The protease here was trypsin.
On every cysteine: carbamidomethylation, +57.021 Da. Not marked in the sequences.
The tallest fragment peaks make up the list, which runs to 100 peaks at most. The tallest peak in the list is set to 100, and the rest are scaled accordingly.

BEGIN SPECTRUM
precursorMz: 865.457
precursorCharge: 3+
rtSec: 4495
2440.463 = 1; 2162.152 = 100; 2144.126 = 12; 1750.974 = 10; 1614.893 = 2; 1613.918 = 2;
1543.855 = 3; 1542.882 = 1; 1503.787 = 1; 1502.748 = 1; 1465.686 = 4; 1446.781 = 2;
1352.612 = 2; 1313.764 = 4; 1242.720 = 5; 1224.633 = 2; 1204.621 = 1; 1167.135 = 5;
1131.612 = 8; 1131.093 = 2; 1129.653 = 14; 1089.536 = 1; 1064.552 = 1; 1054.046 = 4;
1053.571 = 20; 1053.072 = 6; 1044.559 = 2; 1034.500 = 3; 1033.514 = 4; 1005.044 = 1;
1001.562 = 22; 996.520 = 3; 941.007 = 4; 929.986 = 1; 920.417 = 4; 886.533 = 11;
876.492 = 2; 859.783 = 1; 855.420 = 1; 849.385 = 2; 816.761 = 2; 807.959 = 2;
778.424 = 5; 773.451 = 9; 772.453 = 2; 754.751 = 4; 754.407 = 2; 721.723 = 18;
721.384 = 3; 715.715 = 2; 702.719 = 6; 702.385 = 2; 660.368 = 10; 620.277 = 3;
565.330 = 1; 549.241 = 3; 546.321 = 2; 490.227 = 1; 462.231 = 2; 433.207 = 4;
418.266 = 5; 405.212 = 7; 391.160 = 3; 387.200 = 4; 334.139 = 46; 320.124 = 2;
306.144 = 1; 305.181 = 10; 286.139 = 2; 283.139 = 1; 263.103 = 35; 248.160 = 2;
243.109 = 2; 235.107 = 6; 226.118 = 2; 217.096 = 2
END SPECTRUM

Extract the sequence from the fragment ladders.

Precursor (3+) at m/z 865.457: neutral mass 2593.349 Da.

y series, C-terminal residue first, counted from water plus a proton (19.018):
y2 248.160: +229.142 = a mass that would fit K + T
y3 305.181: +57.021 = G
y4 418.266: +113.085 = L/I
y5 546.321: +128.055 = Q
y6 660.368: +114.047 = N
y7 773.451: +113.083 = L/I
y8 886.533: +113.082 = L/I
y9 1001.562: +115.029 = D
y10 1129.653: +128.091 = K
y12 1313.764: +184.111 = a mass that would fit A + L/I
y14 1542.882: +229.118 = a mass that would fit Q + T
y15 1613.918: +71.036 = A
y16 1750.974: +137.056 = H
y? 2162.152: +411.178 = a gap of unknown composition
From: last y ion; to: whole peptide (MH+); difference: 432.20 = a gap of unknown composition

The b-ion series, read from the N-terminus, with a start of 1.007 (one proton):
b2 263.103: +262.096 = a mass that would fit D + F, or M + M
b3 334.139: +71.036 = A
b4 433.207: +99.068 = V
b5 490.227: +57.020 = G
b? 1352.612: +862.385 = a gap of unknown composition
b? 1465.686: +113.074 = L/I

Joining the ladders at b 490.227 and y 1750.974: 354.16 = a gap of unknown composition
Joining the ladders at b 1352.612 and y 1313.764: 71.01 = A

Partial sequence: <262.096>AVG<354.16>HA<229.118>ALKDLLNQLG<229.142>. L stands for leucine or isoleucine, which have the same mass.

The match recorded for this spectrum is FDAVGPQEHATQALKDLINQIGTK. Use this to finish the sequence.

262.096: FD, 262.095 by calculation
354.16: PQE, 354.154 by calculation
229.118: TQ, 229.106 by calculation
229.142: TK, 229.143 by calculation
Whole peptide: calculated 2593.350 Da, measured 2593.349.

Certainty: 99%
Fragment matches:
int PQ 226.12
a2 235.11
int NQ 243.11
y2 248.16
b2 263.10
int GPQ 283.14
int DAV 286.14
y3 305.18
a3 306.14
b3 334.14
a4 405.21
y4 418.27
b4 433.21
a5 462.23
b5 490.23
y5 546.32
y10^2+ 565.33
y6 660.37
y21^3+ 754.41
y7 773.45
precursor-17^3+ 859.78
y8 886.53
y9 1001.56
y19-17^2+ 1044.56
y19^2+ 1053.07
y10 1129.65
b23^2+ 1224.63
y12 1313.76
b13 1352.61
b14 1465.69
y14 1542.88
y15 1613.92
y16 1750.97
y20-18 2144.13
y20 2162.15